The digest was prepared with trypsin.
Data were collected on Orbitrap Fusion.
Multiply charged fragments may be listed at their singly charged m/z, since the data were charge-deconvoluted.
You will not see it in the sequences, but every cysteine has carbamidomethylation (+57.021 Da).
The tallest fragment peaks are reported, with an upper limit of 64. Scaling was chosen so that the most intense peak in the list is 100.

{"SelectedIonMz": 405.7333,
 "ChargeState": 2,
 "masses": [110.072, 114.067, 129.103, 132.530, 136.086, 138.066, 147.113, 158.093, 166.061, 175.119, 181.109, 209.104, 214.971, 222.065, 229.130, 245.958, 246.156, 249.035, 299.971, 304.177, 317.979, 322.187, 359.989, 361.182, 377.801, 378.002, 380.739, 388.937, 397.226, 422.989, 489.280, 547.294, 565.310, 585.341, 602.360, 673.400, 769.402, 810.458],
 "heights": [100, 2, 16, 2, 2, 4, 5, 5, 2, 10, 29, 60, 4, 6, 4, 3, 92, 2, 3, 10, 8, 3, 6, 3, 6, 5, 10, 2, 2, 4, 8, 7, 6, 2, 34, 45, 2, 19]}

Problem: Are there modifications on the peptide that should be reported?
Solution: No reportable modification.

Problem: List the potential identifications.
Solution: HALKDAR - near certain

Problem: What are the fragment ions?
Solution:
110.07  imm(H)
158.09  y1-NH3
175.12  y1
181.11  a2
209.10  b2
229.13  y2-NH3
246.16  y2
304.18  b3-H2O
322.19  b3
361.18  y3
489.28  y4
547.29  b5-H2O
565.31  b5
585.34  y5-NH3
602.36  y5
673.40  y6
810.46  precursor